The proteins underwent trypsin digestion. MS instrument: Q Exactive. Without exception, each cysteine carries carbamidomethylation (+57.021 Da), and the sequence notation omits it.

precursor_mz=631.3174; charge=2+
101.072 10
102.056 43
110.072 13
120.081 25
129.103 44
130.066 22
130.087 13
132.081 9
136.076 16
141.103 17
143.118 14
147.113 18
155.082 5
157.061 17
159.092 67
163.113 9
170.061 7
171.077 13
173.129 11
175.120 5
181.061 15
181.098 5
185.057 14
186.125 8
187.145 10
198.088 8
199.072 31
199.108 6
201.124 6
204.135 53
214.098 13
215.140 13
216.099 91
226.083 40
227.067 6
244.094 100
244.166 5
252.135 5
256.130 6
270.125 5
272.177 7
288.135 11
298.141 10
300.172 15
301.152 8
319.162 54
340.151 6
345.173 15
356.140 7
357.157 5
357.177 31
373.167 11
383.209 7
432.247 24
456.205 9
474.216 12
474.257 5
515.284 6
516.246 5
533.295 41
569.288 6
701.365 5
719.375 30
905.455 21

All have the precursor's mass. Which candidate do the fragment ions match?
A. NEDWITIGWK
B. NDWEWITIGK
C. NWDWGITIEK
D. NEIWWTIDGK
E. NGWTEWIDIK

Answer: D

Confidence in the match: confident, 99%
What each peak is:
102.056	imm E
129.103	y1-H2O
130.087	y1-NH3
147.113	y1
159.092	imm W
186.125	y2-H2O
187.145	internal-TI-CO
204.135	y2
215.140	internal-TI
216.099	a2
226.083	b2-H2O
227.067	b2-NH3
244.094	b2
270.125	internal-WT-H2O
272.177	internal-IW-CO
288.135	internal-WT
300.172	internal-IW
301.152	y3-H2O
319.162	y3
340.151	b3-NH3
345.173	internal-WW-CO
357.177	b3
373.167	internal-WW
432.247	y4
456.205	internal-WWT-H2O
474.216	internal-WWT
515.284	y5-H2O
516.246	internal-WTID
533.295	y5
701.365	y6-H2O
719.375	y6
905.455	y7